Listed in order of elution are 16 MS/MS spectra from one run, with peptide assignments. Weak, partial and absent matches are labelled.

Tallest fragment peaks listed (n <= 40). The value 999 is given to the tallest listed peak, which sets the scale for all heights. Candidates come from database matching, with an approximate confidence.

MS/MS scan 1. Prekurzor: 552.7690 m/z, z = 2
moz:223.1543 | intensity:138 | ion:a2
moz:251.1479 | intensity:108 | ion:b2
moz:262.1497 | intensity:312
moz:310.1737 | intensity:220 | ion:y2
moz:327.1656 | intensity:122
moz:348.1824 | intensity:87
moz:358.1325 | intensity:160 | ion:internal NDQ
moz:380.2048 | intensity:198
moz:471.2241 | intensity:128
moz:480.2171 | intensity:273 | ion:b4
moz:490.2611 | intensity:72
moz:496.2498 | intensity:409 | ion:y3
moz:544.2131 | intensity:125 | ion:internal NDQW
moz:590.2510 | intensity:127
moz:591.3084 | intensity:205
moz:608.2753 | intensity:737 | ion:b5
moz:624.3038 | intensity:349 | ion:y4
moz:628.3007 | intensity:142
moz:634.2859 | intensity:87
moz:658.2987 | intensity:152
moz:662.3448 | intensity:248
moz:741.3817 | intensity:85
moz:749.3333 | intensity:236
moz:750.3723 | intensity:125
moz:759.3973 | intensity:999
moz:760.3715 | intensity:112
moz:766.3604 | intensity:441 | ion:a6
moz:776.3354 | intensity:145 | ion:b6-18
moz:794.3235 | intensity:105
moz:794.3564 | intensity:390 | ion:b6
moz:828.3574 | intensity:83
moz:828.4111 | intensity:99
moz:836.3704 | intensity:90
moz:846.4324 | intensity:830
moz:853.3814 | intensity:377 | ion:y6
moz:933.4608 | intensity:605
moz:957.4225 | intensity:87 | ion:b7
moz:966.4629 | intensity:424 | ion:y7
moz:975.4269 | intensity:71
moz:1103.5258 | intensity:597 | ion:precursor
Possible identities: {"HLNDQWYK as its M+1 isotope": 0.99}
Modified residues: none | Molecular formula: C51H70N14O14 | Explained intensity: 48% | Protein: Cilia- and flagella-associated protein 91 (Cfap91, Q8BRC6)

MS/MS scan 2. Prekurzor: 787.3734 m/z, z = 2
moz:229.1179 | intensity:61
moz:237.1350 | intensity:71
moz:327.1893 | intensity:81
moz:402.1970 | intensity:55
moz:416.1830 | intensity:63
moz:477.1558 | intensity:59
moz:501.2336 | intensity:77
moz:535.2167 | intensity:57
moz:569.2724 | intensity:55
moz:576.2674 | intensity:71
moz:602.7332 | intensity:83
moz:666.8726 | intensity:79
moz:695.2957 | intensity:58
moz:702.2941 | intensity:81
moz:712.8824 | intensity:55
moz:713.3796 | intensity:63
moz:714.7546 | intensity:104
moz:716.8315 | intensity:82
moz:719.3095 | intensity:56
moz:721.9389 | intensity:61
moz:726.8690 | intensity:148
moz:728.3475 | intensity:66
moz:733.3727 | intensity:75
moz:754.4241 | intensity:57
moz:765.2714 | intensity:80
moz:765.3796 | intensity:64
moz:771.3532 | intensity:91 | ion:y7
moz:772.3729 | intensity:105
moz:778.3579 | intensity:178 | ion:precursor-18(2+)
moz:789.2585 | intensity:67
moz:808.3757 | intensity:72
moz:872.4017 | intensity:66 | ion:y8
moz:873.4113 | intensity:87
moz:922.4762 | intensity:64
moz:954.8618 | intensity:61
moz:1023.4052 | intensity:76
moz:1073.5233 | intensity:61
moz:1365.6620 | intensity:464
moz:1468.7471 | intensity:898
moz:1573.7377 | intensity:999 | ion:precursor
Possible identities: {"[Carbamidomethyl]-IDESSLTGESDHVK": 0.15, "IDE[Carbamidomethyl]SSLTGESDHVK": 0.10, "IDESSLTGESDH[Carbamidomethyl]VK": 0.05}

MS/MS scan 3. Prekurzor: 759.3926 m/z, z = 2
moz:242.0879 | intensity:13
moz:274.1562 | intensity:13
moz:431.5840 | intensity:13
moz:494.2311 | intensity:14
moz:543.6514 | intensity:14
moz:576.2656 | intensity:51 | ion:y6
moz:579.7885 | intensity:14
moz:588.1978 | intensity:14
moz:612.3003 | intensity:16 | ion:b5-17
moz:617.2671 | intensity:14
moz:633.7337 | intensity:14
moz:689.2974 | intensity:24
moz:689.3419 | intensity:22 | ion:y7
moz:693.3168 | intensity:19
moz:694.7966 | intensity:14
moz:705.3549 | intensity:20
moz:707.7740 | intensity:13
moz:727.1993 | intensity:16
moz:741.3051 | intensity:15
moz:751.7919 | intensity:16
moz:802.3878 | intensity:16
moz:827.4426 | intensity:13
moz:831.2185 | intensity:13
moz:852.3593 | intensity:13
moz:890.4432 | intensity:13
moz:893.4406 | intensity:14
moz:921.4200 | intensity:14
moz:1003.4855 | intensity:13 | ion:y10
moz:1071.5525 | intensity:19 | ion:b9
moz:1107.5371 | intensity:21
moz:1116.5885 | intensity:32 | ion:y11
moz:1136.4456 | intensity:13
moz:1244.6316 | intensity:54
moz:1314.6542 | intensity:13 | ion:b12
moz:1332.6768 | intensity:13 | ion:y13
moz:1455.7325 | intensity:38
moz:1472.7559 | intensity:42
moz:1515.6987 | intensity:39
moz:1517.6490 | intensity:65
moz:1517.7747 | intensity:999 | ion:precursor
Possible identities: {"[Carbamidomethyl]-KSELNSLLEGGEGK": 0.30}

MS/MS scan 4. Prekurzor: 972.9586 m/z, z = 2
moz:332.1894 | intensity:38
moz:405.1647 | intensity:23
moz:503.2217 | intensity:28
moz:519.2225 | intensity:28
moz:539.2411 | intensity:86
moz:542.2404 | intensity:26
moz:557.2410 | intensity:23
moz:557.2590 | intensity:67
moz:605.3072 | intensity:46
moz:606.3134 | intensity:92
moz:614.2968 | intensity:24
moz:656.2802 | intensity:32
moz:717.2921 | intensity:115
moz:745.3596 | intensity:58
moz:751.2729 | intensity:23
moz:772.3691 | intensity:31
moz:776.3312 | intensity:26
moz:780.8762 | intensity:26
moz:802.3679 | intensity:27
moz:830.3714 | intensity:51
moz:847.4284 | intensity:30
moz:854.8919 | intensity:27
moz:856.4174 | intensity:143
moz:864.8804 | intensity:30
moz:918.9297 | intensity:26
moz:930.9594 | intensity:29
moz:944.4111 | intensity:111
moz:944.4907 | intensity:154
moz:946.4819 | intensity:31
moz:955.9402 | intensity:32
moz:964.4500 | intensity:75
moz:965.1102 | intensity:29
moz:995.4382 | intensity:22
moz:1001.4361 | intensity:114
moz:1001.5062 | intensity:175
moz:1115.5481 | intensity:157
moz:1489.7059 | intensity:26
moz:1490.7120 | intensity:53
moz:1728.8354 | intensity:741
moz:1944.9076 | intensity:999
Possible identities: none found

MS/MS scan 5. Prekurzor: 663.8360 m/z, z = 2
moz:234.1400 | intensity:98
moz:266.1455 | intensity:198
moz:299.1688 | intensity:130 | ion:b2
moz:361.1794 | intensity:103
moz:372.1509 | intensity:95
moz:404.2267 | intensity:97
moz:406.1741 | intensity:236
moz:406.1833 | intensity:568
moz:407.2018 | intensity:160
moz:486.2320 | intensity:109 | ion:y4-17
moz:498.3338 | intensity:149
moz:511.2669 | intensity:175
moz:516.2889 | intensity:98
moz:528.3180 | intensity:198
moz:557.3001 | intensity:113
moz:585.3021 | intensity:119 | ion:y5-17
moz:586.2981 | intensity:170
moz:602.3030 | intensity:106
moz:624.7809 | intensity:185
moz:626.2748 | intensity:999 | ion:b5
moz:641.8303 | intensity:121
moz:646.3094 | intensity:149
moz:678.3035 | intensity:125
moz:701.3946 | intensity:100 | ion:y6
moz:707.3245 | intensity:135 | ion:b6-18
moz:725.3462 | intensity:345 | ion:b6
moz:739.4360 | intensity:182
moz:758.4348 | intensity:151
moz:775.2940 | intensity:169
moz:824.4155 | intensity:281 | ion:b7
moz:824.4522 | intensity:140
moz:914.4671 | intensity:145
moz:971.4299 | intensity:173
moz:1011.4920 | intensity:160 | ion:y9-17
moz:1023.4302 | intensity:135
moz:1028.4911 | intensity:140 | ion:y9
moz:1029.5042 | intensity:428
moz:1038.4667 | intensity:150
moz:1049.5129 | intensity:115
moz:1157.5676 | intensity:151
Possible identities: {"[Carbamidomethyl]-QIDPDVVEAQR": 0.30}

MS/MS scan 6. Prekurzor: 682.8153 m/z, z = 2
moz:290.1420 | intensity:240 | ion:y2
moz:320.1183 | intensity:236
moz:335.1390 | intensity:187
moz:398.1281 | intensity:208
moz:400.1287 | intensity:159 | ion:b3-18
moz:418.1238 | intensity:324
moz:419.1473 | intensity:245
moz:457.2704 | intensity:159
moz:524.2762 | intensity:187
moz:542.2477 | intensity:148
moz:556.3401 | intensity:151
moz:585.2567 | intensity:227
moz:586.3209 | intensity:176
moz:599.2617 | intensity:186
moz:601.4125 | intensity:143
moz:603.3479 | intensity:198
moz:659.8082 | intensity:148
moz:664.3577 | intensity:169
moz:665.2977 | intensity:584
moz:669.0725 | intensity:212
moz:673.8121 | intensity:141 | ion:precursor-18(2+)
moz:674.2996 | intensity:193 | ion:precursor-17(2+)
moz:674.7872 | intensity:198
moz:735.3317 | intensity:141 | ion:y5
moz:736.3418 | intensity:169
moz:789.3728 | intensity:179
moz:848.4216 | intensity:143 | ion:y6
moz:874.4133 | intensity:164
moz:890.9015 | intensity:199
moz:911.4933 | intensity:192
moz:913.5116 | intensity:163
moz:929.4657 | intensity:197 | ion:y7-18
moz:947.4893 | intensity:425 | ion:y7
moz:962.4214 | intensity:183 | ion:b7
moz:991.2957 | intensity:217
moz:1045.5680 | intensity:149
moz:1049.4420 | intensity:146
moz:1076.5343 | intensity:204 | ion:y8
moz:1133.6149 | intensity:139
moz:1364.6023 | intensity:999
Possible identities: {"C[Carbamidomethyl]QEVINW[Dioxidation]LDR": 0.85}
Modified residues: carbamidomethylation on C1 and dioxidation on W7 | Molecular formula: C57H89N17O20S | Explained intensity: 23%

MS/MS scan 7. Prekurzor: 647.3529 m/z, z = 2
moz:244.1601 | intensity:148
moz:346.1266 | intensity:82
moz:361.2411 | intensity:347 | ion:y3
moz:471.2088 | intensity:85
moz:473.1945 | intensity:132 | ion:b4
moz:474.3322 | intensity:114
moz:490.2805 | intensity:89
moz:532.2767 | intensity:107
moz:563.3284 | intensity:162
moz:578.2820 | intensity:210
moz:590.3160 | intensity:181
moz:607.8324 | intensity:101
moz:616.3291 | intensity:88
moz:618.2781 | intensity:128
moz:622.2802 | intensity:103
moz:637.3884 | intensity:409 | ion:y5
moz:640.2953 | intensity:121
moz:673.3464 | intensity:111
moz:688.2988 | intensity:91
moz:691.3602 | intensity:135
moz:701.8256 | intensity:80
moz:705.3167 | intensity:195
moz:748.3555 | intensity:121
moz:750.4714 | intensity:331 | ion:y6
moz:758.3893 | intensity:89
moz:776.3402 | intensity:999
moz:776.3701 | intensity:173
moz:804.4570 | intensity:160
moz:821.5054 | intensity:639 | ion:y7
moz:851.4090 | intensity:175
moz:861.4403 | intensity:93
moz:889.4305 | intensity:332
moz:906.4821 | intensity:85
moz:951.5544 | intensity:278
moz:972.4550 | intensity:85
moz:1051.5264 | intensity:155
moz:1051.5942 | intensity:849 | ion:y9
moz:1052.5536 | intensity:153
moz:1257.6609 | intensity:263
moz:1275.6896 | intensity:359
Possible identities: {"[Carbamidomethyl]-GQTEALYILTK": 0.65}

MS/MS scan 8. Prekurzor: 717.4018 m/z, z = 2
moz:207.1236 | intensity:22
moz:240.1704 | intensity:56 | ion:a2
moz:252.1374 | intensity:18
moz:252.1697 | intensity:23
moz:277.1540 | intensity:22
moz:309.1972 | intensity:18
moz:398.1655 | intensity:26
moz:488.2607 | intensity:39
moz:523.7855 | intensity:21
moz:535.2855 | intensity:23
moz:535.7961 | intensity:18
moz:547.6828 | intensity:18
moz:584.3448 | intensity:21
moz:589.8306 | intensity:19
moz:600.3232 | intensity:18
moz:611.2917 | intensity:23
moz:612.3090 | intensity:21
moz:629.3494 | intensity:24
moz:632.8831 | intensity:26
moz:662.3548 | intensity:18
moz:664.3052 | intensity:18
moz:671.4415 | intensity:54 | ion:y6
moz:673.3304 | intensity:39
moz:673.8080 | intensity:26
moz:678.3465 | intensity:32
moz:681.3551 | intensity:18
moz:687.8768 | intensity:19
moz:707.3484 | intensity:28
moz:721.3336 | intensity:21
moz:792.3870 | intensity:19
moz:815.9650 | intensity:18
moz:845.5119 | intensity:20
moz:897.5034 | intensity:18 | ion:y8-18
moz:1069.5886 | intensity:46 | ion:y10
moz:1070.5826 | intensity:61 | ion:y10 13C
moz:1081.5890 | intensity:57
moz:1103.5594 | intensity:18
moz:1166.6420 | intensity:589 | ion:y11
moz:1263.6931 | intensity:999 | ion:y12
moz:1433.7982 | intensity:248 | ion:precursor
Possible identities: {"[Carbamidomethyl]-LPPPGEDLVQLAK": 0.40}

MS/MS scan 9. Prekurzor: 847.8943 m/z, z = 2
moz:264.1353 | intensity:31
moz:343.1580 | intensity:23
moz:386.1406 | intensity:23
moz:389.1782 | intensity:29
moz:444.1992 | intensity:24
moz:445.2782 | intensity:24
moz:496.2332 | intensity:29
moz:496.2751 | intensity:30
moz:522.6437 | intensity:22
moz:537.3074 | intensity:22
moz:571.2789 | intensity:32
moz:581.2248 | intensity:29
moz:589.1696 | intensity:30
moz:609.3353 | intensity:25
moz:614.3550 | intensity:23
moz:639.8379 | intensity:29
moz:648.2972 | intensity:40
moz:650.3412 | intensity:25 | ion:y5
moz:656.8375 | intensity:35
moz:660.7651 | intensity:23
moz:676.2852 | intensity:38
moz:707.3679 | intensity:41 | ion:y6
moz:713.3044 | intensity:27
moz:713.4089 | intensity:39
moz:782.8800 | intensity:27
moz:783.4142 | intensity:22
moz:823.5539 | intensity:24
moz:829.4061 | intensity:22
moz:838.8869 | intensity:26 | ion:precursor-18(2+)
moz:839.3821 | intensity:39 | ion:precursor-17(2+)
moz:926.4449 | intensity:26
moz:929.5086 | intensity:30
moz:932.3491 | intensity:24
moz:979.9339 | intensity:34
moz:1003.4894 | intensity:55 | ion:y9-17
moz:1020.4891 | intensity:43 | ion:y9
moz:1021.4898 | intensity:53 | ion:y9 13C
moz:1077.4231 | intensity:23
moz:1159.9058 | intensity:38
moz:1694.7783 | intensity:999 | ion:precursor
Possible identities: {"[Carbamidomethyl]-HFEGFPTDGNFELK": 0.35}

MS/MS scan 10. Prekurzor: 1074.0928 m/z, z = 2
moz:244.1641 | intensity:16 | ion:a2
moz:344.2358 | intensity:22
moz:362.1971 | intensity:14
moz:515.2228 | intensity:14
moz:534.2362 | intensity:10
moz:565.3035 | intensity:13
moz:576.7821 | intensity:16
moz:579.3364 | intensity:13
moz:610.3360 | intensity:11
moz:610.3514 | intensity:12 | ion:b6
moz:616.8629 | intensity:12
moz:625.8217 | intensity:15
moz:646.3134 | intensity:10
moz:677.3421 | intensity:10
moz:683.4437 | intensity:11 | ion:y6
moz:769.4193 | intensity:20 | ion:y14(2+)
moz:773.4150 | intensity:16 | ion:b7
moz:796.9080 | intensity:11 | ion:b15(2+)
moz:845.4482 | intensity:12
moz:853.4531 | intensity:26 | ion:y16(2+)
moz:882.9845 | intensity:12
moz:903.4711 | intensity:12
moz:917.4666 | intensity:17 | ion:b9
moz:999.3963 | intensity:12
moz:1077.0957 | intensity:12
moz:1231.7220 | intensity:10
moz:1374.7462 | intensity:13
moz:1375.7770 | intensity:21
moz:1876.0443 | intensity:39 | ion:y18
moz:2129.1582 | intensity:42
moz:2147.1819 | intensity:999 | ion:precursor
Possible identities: {"[Carbamidomethyl]-TLLGPAYGSPIEHAQVLPVK": 0.35}

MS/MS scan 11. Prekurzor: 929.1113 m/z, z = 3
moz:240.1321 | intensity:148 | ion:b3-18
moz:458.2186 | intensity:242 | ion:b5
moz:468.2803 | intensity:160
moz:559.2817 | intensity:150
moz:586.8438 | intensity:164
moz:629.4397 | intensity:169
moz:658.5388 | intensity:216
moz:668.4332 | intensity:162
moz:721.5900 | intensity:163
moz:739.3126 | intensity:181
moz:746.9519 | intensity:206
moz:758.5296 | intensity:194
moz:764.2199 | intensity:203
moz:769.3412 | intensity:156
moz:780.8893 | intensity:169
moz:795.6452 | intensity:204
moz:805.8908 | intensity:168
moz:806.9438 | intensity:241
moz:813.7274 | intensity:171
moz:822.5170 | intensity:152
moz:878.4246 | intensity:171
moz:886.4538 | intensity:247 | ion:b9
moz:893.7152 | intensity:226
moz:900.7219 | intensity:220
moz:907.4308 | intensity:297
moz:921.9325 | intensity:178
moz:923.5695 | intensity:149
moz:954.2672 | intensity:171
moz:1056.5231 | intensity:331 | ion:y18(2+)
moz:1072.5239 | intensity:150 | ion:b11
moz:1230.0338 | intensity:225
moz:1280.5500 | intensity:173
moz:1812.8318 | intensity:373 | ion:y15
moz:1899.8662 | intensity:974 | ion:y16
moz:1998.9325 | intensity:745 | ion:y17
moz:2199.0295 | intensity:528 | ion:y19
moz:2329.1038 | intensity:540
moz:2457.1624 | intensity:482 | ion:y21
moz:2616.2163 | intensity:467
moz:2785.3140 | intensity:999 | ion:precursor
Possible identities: {"GLSAEESLVSVSTEDTLFQKE[Carbamidomethyl]EDSK": 0.05, "GLSAEESLVSVSTEDTLFQKEE[Carbamidomethyl]DSK": 0.05, "GLSAEESLVSVSTEDTLFQKEED[Carbamidomethyl]SK": 0.05, "GLSAEESLVSVSTED[Carbamidomethyl]TLFQKEEDSK": 0.05}

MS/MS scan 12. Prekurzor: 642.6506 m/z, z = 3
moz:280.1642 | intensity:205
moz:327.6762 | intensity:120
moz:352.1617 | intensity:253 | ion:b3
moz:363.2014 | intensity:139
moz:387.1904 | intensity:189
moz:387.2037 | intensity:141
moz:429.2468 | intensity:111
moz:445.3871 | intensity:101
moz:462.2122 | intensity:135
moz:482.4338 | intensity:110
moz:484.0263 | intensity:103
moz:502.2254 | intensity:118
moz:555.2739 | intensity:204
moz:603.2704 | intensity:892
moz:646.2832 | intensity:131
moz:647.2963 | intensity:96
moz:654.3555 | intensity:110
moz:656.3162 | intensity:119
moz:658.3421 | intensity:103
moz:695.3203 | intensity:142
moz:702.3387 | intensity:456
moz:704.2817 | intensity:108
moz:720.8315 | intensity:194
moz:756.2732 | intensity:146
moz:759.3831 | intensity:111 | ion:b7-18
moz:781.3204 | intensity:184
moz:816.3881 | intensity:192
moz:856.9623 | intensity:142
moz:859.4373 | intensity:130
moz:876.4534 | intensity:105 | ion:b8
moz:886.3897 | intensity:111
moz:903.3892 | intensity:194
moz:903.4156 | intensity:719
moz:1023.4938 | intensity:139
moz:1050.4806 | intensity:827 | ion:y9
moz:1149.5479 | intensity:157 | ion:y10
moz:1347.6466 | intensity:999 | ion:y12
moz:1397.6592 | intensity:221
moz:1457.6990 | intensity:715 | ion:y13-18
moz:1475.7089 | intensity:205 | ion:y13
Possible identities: {"GFFVQPTVVSNVTDEMR": 0.40}

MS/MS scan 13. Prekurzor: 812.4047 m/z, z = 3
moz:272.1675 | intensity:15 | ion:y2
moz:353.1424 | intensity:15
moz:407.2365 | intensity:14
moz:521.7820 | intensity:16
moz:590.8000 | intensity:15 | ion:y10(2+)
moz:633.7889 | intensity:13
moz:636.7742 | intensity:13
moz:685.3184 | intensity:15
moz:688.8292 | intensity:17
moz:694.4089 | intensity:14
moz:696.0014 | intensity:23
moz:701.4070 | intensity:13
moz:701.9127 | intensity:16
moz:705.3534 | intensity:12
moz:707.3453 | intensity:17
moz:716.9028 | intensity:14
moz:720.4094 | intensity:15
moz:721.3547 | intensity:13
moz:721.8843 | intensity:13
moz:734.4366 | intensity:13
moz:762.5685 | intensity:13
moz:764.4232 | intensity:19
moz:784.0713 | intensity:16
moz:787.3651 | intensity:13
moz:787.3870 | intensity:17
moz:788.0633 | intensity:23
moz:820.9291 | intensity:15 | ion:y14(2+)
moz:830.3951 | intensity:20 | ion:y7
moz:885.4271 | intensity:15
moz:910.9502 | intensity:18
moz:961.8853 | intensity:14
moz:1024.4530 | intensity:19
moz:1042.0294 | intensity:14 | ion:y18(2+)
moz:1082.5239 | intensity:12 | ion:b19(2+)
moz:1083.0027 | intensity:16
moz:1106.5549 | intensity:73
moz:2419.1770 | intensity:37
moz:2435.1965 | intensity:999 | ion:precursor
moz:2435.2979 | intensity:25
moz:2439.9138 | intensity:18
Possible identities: {"SHQNSIQSLLFGVH[Carbamidomethyl]LDSNEPR": 0.35}

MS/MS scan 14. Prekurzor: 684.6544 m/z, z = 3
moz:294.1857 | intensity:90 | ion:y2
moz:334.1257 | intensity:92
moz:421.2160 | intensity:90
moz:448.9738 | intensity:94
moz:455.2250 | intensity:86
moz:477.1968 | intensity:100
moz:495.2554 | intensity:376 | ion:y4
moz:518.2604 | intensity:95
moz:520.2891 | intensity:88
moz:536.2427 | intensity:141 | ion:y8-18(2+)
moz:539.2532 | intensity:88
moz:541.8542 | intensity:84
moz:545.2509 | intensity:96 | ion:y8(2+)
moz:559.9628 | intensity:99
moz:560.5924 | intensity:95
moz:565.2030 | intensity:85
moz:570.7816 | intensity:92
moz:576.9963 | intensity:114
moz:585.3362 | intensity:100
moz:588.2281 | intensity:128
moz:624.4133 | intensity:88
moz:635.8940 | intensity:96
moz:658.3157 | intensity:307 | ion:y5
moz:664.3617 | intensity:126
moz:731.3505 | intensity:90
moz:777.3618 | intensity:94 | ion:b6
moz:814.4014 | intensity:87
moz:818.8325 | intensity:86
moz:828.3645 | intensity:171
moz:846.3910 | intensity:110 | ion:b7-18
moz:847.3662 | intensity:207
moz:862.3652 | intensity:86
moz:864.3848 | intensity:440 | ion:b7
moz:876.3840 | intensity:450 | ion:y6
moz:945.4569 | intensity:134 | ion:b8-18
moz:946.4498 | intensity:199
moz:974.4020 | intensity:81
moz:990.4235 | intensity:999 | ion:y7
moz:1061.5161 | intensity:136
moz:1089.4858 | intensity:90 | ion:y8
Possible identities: {"FYDHTLSVVNW[Dioxidation]YSNFK": 0.90}
Modified residues: dioxidation on W11 | Molecular formula: C97H130N22O28 | Explained intensity: 53% | Protein: Cilia- and flagella-associated protein 251 (Cfap251, E9Q743)

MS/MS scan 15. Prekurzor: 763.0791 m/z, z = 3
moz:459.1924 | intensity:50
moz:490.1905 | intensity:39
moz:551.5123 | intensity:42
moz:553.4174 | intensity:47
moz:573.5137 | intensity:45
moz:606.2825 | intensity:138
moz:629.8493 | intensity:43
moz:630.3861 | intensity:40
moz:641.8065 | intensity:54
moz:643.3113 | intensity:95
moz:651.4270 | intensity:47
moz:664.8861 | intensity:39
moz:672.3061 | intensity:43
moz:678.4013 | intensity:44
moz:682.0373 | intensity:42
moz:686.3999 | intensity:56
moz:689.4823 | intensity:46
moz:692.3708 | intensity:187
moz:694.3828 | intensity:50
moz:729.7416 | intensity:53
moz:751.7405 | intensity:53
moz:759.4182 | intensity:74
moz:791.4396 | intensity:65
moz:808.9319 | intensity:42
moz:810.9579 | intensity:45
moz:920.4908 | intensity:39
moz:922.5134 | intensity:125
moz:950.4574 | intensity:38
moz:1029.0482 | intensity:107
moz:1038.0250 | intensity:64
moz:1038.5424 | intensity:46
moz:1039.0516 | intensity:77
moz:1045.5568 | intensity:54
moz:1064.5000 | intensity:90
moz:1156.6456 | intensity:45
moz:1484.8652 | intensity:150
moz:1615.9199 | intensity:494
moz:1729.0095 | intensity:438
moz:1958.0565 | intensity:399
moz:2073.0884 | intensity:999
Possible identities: unassigned

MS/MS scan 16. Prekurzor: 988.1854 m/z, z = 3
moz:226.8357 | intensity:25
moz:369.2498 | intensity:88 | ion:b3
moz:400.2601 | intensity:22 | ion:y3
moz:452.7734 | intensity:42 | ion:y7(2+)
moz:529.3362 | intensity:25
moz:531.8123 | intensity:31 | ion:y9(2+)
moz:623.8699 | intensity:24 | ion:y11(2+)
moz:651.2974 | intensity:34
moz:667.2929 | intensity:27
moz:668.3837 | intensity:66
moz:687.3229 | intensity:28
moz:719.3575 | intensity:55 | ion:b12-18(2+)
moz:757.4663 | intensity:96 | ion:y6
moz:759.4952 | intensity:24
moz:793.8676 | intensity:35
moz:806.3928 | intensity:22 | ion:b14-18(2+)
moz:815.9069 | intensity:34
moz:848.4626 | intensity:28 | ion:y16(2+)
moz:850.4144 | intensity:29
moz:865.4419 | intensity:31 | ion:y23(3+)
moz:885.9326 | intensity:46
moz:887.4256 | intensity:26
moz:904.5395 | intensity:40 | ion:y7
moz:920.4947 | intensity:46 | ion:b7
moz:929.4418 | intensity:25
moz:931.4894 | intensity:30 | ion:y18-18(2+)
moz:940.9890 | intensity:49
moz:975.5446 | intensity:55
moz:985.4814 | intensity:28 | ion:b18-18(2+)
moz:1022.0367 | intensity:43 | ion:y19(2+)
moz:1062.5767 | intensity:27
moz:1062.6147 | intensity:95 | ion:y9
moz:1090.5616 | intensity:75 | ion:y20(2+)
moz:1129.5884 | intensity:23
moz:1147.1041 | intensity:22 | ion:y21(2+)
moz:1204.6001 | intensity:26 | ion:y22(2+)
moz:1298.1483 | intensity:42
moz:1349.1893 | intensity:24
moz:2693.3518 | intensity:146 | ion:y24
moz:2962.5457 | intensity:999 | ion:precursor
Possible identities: {"[Carbamidomethyl]-LVVWDIHYPSSTSSSAISAFPFIKPR": 0.35}

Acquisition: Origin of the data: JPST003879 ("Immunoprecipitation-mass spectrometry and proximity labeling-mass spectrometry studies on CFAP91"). Sample from Mus musculus. The sample: method: nanoLC-MS/MS, timsTOF Pro. The digest was prepared with trypsin.